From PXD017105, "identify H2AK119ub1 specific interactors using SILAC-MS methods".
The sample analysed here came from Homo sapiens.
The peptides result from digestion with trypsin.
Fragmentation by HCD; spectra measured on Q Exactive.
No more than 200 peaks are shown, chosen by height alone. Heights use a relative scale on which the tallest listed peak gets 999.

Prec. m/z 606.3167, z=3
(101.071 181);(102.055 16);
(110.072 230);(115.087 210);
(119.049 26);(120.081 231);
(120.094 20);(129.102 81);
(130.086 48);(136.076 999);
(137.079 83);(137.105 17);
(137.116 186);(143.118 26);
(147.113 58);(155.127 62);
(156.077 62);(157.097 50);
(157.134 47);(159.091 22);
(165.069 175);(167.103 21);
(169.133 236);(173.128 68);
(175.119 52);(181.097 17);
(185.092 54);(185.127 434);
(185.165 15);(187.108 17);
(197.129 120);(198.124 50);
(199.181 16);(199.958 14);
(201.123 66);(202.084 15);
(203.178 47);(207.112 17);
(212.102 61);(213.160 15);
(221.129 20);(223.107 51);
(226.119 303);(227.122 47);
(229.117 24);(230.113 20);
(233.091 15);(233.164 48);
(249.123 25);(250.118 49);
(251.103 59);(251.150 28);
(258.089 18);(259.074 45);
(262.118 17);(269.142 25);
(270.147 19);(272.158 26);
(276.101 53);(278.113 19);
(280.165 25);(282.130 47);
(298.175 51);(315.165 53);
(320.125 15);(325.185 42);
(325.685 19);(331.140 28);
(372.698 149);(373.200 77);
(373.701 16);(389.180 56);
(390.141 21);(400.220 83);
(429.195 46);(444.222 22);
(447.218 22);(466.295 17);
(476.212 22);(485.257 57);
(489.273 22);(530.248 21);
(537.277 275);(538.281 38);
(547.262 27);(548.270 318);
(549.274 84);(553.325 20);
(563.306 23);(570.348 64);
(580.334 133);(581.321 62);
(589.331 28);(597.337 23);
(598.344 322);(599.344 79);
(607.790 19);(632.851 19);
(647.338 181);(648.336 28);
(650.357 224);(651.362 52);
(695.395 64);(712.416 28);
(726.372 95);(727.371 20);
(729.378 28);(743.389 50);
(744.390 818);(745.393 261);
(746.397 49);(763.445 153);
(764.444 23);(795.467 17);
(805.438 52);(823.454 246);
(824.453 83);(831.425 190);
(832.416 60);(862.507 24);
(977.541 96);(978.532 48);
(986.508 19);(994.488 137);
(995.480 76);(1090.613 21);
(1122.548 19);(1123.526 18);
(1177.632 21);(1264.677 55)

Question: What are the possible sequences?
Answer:
1. K(+8)FNSLPQYSPVTFDR(+10), probability 99%

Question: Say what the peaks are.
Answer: 136.076 Y immonium, 744.390 y6, 185.127 y1, 598.344 b5, 548.270 y4, 226.119 internal PQ, 537.277 b9++, 745.393 y6 13C, 823.454 b7, 169.133 internal PV-CO, 120.081 F immonium, 831.425 y7, 101.071 Q immonium, 647.338 y5, 372.698 y6++, 994.488 y8, 580.334 b5-H2O, 197.129 internal PV, 549.274 y4 13C, 824.453 b7 13C, 137.079 Y immonium 13C, 599.344 b5 13C, 373.200 y6++ 13C, 173.128 internal SL-CO, 201.123 internal SL, 570.348 a5, 695.395 b6, 581.321 b5-NH3, 251.103 internal YS, 485.257 b4, 389.180 internal PQY, 185.092 internal SP, 315.165 y5-H2O++, 805.438 b7-H2O, 223.107 internal YS-CO, 298.175 internal SLP, 198.124 internal PQ-CO, 157.097 internal SP-CO, 746.397 y6 13C2, 227.122 internal PQ 13C, 648.336 y5 13C, 280.165 internal SLP-H2O, 249.123 internal TF, 476.212 internal PQYS, 447.218 y3, 221.129 internal TF-CO, 1122.548 y9, 986.508 b8, 262.118 internal FN, 373.701 y6++ 13C2, 233.091 internal YS-H2O, 202.084 internal NS